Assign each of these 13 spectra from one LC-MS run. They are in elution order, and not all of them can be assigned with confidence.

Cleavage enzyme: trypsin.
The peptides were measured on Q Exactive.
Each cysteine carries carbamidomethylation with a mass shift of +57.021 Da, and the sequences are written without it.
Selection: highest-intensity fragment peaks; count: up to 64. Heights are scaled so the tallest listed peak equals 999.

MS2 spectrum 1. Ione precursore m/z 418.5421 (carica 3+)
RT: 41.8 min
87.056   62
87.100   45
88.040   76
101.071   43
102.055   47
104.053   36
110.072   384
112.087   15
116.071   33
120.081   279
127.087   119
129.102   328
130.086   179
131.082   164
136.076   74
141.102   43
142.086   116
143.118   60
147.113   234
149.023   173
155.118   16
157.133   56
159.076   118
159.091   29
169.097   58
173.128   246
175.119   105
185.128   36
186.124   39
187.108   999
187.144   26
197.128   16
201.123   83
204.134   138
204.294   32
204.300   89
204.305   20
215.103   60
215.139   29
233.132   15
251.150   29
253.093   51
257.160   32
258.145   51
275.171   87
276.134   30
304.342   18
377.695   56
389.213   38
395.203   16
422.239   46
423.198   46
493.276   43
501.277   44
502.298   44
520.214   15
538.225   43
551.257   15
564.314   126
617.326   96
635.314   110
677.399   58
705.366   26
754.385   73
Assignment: DVDGLHDINAGK (confidence 99%)
PTMs: none | Precursor error: -0.2 ppm | Matched intensity: 52% | Order not shown by the fragments: D1-V2, D3-L5
Interpreted peaks:
87.056   62 <imm N>
87.100   45 <n/a>
88.040   76 <a1>
101.071   43 <n/a>
102.055   47 <n/a>
104.053   36 <n/a>
110.072   384 <imm H>
112.087   15 <n/a>
116.071   33 <n/a>
120.081   279 <n/a>
127.087   119 <n/a>
129.102   328 <y1-H2O>
130.086   179 <y1-NH3>
131.082   164 <n/a>
136.076   74 <n/a>
141.102   43 <n/a>
142.086   116 <n/a>
143.118   60 <n/a>
147.113   234 <y1>
149.023   173 <n/a>
155.118   16 <n/a>
157.133   56 <n/a>
159.076   118 <n/a>
159.091   29 <n/a>
169.097   58 <n/a>
173.128   246 <n/a>
175.119   105 <n/a>
185.128   36 <n/a>
186.124   39 <y2-H2O>
187.108   999 <a2>
187.144   26 <n/a>
197.128   16 <n/a>
201.123   83 <n/a>
204.134   138 <y2>
204.294   32 <n/a>
204.300   89 <n/a>
204.305   20 <n/a>
215.103   60 <b2>
215.139   29 <n/a>
233.132   15 <n/a>
251.150   29 <int(LH)>
253.093   51 <int(HD)>
257.160   32 <y3-H2O>
258.145   51 <y3-NH3>
275.171   87 <y3>
276.134   30 <n/a>
304.342   18 <n/a>
377.695   56 <y7^2>
389.213   38 <y4>
395.203   16 <n/a>
422.239   46 <n/a>
423.198   46 <int(DGLH)>
493.276   43 <n/a>
501.277   44 <n/a>
502.298   44 <y5>
520.214   15 <n/a>
538.225   43 <n/a>
551.257   15 <n/a>
564.314   126 <n/a>
617.326   96 <y6>
635.314   110 <n/a>
677.399   58 <n/a>
705.366   26 <n/a>
754.385   73 <y7>

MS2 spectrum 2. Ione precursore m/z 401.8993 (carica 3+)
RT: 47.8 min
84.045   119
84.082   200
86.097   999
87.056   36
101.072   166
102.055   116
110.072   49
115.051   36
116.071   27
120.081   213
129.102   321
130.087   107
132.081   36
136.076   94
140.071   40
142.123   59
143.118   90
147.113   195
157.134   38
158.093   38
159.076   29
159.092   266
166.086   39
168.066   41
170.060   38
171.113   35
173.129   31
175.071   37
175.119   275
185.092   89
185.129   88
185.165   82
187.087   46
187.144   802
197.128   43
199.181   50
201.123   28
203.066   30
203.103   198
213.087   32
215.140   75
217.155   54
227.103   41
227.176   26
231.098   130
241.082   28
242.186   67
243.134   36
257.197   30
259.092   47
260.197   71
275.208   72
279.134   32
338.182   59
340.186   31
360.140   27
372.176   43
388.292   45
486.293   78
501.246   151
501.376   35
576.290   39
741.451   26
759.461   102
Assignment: TITEEELLKK (confidence 95%)
PTMs: none | Precursor error: +0.2 ppm | Matched intensity: 51% | Order not shown by the fragments: T1-I2, T3-E4
Interpreted peaks:
84.045   119 <imm E-H2O>
84.082   200 <imm K-NH3>
86.097   999 <imm L/I>
87.056   36 <n/a>
101.072   166 <n/a>
102.055   116 <imm E>
110.072   49 <n/a>
115.051   36 <n/a>
116.071   27 <n/a>
120.081   213 <n/a>
129.102   321 <y1-H2O>
130.087   107 <y1-NH3>
132.081   36 <n/a>
136.076   94 <n/a>
140.071   40 <n/a>
142.123   59 <n/a>
143.118   90 <n/a>
147.113   195 <y1>
157.134   38 <n/a>
158.093   38 <n/a>
159.076   29 <n/a>
159.092   266 <n/a>
166.086   39 <n/a>
168.066   41 <n/a>
170.060   38 <n/a>
171.113   35 <n/a>
173.129   31 <n/a>
175.071   37 <n/a>
175.119   275 <n/a>
185.092   89 <n/a>
185.129   88 <n/a>
185.165   82 <n/a>
187.087   46 <n/a>
187.144   802 <a2>
197.128   43 <b2-H2O>
199.181   50 <n/a>
201.123   28 <n/a>
203.066   30 <n/a>
203.103   198 <n/a>
213.087   32 <n/a>
215.140   75 <b2>
217.155   54 <n/a>
227.103   41 <n/a>
227.176   26 <n/a>
231.098   130 <n/a>
241.082   28 <n/a>
242.186   67 <n/a>
243.134   36 <n/a>
257.197   30 <y2-H2O>
259.092   47 <n/a>
260.197   71 <n/a>
275.208   72 <y2>
279.134   32 <n/a>
338.182   59 <n/a>
340.186   31 <n/a>
360.140   27 <int(TEE)>
372.176   43 <int(EEL)>
388.292   45 <y3>
486.293   78 <n/a>
501.246   151 <n/a>
501.376   35 <y4>
576.290   39 <n/a>
741.451   26 <y6-H2O>
759.461   102 <y6>

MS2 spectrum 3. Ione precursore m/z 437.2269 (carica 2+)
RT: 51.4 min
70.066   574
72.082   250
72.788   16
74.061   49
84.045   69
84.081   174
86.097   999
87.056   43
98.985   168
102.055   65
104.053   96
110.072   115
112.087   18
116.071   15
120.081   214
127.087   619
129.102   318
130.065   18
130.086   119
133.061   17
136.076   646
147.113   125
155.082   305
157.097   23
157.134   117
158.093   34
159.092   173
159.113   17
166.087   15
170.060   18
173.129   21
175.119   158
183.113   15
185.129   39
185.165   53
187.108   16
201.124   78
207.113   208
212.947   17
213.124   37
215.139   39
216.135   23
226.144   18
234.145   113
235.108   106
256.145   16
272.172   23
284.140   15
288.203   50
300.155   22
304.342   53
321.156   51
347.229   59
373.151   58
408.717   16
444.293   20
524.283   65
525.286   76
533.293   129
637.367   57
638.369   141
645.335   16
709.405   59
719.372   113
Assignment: no confident match

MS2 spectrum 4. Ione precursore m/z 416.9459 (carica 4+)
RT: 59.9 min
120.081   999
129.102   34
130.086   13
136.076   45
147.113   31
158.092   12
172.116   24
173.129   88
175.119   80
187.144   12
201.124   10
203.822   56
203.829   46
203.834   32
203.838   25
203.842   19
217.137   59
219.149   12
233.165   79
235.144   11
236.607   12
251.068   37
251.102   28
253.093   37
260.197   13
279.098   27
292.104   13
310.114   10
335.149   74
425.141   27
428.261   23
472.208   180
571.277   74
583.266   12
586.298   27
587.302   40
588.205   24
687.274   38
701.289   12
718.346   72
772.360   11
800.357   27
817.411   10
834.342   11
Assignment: FLGDHDYVFVHCR (confidence 95%)
PTMs: only the fixed ones | Precursor error: -1.2 ppm | Matched intensity: 70% | Order not shown by the fragments: F1-Y7
Interpreted peaks:
120.081   999 <imm F>
129.102   34 <n/a>
130.086   13 <n/a>
136.076   45 <imm Y>
147.113   31 <n/a>
158.092   12 <y1-NH3>
172.116   24 <n/a>
173.129   88 <n/a>
175.119   80 <y1>
187.144   12 <n/a>
201.124   10 <n/a>
203.822   56 <n/a>
203.829   46 <n/a>
203.834   32 <n/a>
203.838   25 <n/a>
203.842   19 <n/a>
217.137   59 <n/a>
219.149   12 <n/a>
233.165   79 <a2>
235.144   11 <n/a>
236.607   12 <y3^2>
251.068   37 <n/a>
251.102   28 <int(DY-CO)>
253.093   37 <int(DH)>
260.197   13 <n/a>
279.098   27 <int(DY)>
292.104   13 <n/a>
310.114   10 <int(GDH)>
335.149   74 <y2>
425.141   27 <int(GDHD)>
428.261   23 <n/a>
472.208   180 <y3>
571.277   74 <y4>
583.266   12 <n/a>
586.298   27 <n/a>
587.302   40 <n/a>
588.205   24 <n/a>
687.274   38 <n/a>
701.289   12 <n/a>
718.346   72 <y5>
772.360   11 <n/a>
800.357   27 <n/a>
817.411   10 <y6>
834.342   11 <n/a>

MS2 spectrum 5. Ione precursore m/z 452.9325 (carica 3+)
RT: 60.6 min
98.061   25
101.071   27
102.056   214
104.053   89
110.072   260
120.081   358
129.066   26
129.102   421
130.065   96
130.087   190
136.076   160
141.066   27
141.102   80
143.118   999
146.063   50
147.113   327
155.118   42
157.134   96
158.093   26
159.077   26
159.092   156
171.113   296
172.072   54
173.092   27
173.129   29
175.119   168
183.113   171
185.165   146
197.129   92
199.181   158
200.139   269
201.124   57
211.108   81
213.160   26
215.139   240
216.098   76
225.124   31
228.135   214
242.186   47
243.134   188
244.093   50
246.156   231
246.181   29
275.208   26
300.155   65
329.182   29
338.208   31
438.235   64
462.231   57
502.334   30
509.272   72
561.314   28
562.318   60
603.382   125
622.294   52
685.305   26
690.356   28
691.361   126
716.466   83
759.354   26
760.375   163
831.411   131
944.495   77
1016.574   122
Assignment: INLGNELTNLKK (confidence 98%)
PTMs: none | Precursor error: -1.2 ppm | Matched intensity: 27% | Order not shown by the fragments: I1-N2, G4-E6, N9-L10
Interpreted peaks:
98.061   25 <n/a>
101.071   27 <n/a>
102.056   214 <imm E>
104.053   89 <n/a>
110.072   260 <n/a>
120.081   358 <n/a>
129.066   26 <n/a>
129.102   421 <y1-H2O>
130.065   96 <n/a>
130.087   190 <y1-NH3>
136.076   160 <n/a>
141.066   27 <n/a>
141.102   80 <n/a>
143.118   999 <n/a>
146.063   50 <n/a>
147.113   327 <y1>
155.118   42 <n/a>
157.134   96 <n/a>
158.093   26 <n/a>
159.077   26 <n/a>
159.092   156 <n/a>
171.113   296 <n/a>
172.072   54 <n/a>
173.092   27 <n/a>
173.129   29 <n/a>
175.119   168 <n/a>
183.113   171 <n/a>
185.165   146 <n/a>
197.129   92 <n/a>
199.181   158 <n/a>
200.139   269 <a2>
201.124   57 <n/a>
211.108   81 <b2-NH3>
213.160   26 <n/a>
215.139   240 <n/a>
216.098   76 <n/a>
225.124   31 <n/a>
228.135   214 <b2>
242.186   47 <n/a>
243.134   188 <n/a>
244.093   50 <n/a>
246.156   231 <n/a>
246.181   29 <n/a>
275.208   26 <y2>
300.155   65 <n/a>
329.182   29 <n/a>
338.208   31 <n/a>
438.235   64 <n/a>
462.231   57 <n/a>
502.334   30 <y4>
509.272   72 <n/a>
561.314   28 <n/a>
562.318   60 <n/a>
603.382   125 <y5>
622.294   52 <n/a>
685.305   26 <n/a>
690.356   28 <n/a>
691.361   126 <n/a>
716.466   83 <y6>
759.354   26 <n/a>
760.375   163 <n/a>
831.411   131 <n/a>
944.495   77 <n/a>
1016.574   122 <y9>

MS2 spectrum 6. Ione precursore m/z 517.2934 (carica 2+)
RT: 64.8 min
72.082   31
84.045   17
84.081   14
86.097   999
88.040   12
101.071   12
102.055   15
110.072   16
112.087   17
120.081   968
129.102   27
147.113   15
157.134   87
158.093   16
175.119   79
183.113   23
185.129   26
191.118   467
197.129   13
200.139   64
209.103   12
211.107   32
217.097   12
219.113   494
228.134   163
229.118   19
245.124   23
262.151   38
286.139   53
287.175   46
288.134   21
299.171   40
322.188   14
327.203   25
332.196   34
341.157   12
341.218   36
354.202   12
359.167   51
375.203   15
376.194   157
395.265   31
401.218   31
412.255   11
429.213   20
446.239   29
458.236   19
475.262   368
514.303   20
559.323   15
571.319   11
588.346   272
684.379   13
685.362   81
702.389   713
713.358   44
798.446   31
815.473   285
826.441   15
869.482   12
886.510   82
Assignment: FALNASGVVR (confidence 85%) / something else (confidence 15%)
PTMs: none | Precursor error: +0.6 ppm | Matched intensity: 80% | Order not shown by the fragments: A5-V9
Interpreted peaks:
72.082   31 <imm V>
84.045   17 <n/a>
84.081   14 <n/a>
86.097   999 <imm L/I>
88.040   12 <n/a>
101.071   12 <n/a>
102.055   15 <n/a>
110.072   16 <n/a>
112.087   17 <imm R-NH3>
120.081   968 <imm F>
129.102   27 <n/a>
147.113   15 <n/a>
157.134   87 <int(AL-CO)>
158.093   16 <y1-NH3>
175.119   79 <y1>
183.113   23 <n/a>
185.129   26 <int(AL)>
191.118   467 <a2>
197.129   13 <n/a>
200.139   64 <int(LN-CO)>
209.103   12 <n/a>
211.107   32 <n/a>
217.097   12 <n/a>
219.113   494 <b2>
228.134   163 <int(LN)>
229.118   19 <n/a>
245.124   23 <n/a>
262.151   38 <n/a>
286.139   53 <n/a>
287.175   46 <n/a>
288.134   21 <n/a>
299.171   40 <int(ALN)>
322.188   14 <n/a>
327.203   25 <n/a>
332.196   34 <b3>
341.157   12 <n/a>
341.218   36 <n/a>
354.202   12 <n/a>
359.167   51 <n/a>
375.203   15 <n/a>
376.194   157 <n/a>
395.265   31 <n/a>
401.218   31 <n/a>
412.255   11 <n/a>
429.213   20 <b4-NH3>
446.239   29 <b4>
458.236   19 <n/a>
475.262   368 <n/a>
514.303   20 <n/a>
559.323   15 <n/a>
571.319   11 <y6-NH3>
588.346   272 <y6>
684.379   13 <y7-H2O>
685.362   81 <y7-NH3>
702.389   713 <y7>
713.358   44 <n/a>
798.446   31 <y8-NH3>
815.473   285 <y8>
826.441   15 <n/a>
869.482   12 <y9-NH3>
886.510   82 <y9>

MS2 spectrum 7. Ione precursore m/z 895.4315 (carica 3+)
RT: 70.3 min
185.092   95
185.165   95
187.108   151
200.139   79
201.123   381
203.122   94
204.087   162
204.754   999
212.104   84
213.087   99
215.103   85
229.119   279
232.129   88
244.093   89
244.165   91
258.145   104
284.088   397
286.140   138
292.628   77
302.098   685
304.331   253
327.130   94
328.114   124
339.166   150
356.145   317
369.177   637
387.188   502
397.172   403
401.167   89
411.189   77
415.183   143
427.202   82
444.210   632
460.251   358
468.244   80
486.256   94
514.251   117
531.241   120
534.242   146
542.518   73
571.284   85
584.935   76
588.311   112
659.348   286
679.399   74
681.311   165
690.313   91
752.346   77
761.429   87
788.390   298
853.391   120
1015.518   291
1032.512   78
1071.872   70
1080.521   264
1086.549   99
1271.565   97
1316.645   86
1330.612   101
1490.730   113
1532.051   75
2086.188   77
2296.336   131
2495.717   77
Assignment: EGDIVPNNAHFATTMANIEAQGGQAK (confidence 90%)
PTMs: none | Precursor error: +2.5 ppm | Matched intensity: 41% | Order not shown by the fragments: E1-D3, P6-F11, A12-M15, N17-I18, G22-K26
Interpreted peaks:
185.092   95 <n/a>
185.165   95 <n/a>
187.108   151 <n/a>
200.139   79 <y2-H2O>
201.123   381 <y2-NH3>
203.122   94 <n/a>
204.087   162 <n/a>
204.754   999 <n/a>
212.104   84 <n/a>
213.087   99 <n/a>
215.103   85 <n/a>
229.119   279 <n/a>
232.129   88 <n/a>
244.093   89 <n/a>
244.165   91 <n/a>
258.145   104 <n/a>
284.088   397 <b3-H2O>
286.140   138 <int(GDI)>
292.628   77 <n/a>
302.098   685 <b3>
304.331   253 <n/a>
327.130   94 <n/a>
328.114   124 <n/a>
339.166   150 <n/a>
356.145   317 <n/a>
369.177   637 <n/a>
387.188   502 <a4>
397.172   403 <b4-H2O>
401.167   89 <n/a>
411.189   77 <n/a>
415.183   143 <b4>
427.202   82 <n/a>
444.210   632 <n/a>
460.251   358 <y5>
468.244   80 <n/a>
486.256   94 <a5>
514.251   117 <b5>
531.241   120 <n/a>
534.242   146 <int(PNNAH)>
542.518   73 <n/a>
571.284   85 <y6-NH3>
584.935   76 <n/a>
588.311   112 <y6>
659.348   286 <y7>
679.399   74 <n/a>
681.311   165 <int(PNNAHF)>
690.313   91 <n/a>
752.346   77 <n/a>
761.429   87 <n/a>
788.390   298 <y8>
853.391   120 <n/a>
1015.518   291 <y10>
1032.512   78 <n/a>
1071.872   70 <n/a>
1080.521   264 <n/a>
1086.549   99 <y11>
1271.565   97 <n/a>
1316.645   86 <n/a>
1330.612   101 <n/a>
1490.730   113 <y15>
1532.051   75 <n/a>
2086.188   77 <n/a>
2296.336   131 <n/a>
2495.717   77 <n/a>

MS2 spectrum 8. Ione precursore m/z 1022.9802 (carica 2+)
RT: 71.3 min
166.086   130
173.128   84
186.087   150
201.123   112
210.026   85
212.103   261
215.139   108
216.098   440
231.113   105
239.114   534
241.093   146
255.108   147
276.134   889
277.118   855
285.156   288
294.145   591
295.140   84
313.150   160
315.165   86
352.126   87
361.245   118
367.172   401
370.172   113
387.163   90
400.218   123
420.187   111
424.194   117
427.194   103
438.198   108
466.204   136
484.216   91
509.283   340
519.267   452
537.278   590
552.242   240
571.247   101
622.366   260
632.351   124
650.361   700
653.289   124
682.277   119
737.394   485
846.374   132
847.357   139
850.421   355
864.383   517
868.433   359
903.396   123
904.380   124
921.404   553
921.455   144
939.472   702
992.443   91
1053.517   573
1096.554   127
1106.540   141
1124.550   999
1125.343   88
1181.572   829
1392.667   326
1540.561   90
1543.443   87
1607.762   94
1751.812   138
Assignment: unidentified

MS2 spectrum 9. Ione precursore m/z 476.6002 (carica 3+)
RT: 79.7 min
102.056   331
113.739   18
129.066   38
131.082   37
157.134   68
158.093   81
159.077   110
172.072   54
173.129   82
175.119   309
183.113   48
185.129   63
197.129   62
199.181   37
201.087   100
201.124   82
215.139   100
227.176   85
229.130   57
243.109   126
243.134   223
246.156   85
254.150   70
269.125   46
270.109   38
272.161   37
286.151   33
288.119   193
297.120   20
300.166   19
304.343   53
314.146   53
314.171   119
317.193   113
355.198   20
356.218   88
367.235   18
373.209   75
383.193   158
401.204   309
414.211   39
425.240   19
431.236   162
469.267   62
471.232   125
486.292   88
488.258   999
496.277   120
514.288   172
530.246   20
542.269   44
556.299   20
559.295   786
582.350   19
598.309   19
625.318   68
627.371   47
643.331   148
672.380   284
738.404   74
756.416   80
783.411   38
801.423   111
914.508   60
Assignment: ISEAIEQALQVAR (confidence 85%) / something else (confidence 15%)
PTMs: none | Precursor error: +0.5 ppm | Matched intensity: 36% | Order not shown by the fragments: I1-S2, E3-A4, Q7-V11
Interpreted peaks:
102.056   331 <imm E>
113.739   18 <n/a>
129.066   38 <n/a>
131.082   37 <n/a>
157.134   68 <n/a>
158.093   81 <y1-NH3>
159.077   110 <n/a>
172.072   54 <n/a>
173.129   82 <a2>
175.119   309 <y1>
183.113   48 <b2-H2O>
185.129   63 <n/a>
197.129   62 <n/a>
199.181   37 <n/a>
201.087   100 <n/a>
201.124   82 <b2>
215.139   100 <n/a>
227.176   85 <n/a>
229.130   57 <y2-NH3>
243.109   126 <n/a>
243.134   223 <n/a>
246.156   85 <y2>
254.150   70 <n/a>
269.125   46 <n/a>
270.109   38 <int(SEA-H2O)>
272.161   37 <n/a>
286.151   33 <n/a>
288.119   193 <int(SEA)>
297.120   20 <n/a>
300.166   19 <n/a>
304.343   53 <n/a>
314.146   53 <n/a>
314.171   119 <int(EAI)>
317.193   113 <n/a>
355.198   20 <n/a>
356.218   88 <n/a>
367.235   18 <n/a>
373.209   75 <a4>
383.193   158 <b4-H2O>
401.204   309 <b4>
414.211   39 <n/a>
425.240   19 <n/a>
431.236   162 <n/a>
469.267   62 <n/a>
471.232   125 <n/a>
486.292   88 <a5>
488.258   999 <n/a>
496.277   120 <b5-H2O>
514.288   172 <b5>
530.246   20 <n/a>
542.269   44 <n/a>
556.299   20 <n/a>
559.295   786 <n/a>
582.350   19 <n/a>
598.309   19 <n/a>
625.318   68 <b6-H2O>
627.371   47 <n/a>
643.331   148 <b6>
672.380   284 <n/a>
738.404   74 <n/a>
756.416   80 <n/a>
783.411   38 <n/a>
801.423   111 <n/a>
914.508   60 <y8>

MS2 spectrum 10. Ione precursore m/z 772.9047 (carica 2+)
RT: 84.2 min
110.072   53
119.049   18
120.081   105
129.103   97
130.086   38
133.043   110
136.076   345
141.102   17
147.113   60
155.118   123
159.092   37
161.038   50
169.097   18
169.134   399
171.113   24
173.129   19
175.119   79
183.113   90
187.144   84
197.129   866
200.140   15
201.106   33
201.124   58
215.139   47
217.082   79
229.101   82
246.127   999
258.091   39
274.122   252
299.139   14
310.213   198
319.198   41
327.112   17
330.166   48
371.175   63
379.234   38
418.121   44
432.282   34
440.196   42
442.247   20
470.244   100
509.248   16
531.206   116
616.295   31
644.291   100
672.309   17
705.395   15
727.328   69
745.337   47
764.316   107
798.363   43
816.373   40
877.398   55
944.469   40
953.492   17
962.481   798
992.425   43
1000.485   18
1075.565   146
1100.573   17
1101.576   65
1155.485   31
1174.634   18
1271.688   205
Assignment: not identified

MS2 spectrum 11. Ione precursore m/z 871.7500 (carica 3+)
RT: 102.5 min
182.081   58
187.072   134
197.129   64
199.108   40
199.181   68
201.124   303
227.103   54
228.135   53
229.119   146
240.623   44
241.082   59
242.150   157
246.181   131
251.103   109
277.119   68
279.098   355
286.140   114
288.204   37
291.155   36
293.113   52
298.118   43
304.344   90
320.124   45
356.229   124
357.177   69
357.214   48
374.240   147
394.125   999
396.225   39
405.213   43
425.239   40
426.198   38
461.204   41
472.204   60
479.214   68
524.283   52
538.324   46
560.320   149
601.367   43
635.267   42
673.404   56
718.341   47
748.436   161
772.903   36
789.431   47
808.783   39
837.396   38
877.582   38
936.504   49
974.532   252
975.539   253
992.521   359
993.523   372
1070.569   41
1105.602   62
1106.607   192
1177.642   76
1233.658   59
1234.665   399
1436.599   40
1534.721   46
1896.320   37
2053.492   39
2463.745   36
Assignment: unknown
Part of the spectrum fits: YDDIGALGFDLWQVK, charge 2, m/z 870.44; its peaks: 246.181 y2 | 279.098 b2 | 374.240 y3 | 394.125 b3 | 560.320 y4 | 635.267 b6 | 673.404 y5 | 992.521 y8 | 1105.602 y9 | 1233.658 y11

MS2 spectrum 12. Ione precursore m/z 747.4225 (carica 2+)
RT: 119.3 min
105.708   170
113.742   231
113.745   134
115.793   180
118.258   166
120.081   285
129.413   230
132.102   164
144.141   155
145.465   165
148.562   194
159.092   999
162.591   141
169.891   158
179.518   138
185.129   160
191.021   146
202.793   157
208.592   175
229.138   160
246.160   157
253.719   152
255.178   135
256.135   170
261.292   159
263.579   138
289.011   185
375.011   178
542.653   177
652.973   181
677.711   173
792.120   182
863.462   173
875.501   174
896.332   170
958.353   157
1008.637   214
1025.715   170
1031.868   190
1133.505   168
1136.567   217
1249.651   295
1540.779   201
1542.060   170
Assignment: unassigned

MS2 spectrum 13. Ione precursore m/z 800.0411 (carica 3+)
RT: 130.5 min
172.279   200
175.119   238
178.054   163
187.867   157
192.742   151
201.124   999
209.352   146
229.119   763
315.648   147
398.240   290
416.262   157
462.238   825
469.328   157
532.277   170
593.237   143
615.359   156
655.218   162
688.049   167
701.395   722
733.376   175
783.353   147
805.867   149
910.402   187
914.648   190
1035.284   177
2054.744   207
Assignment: no peptide assigned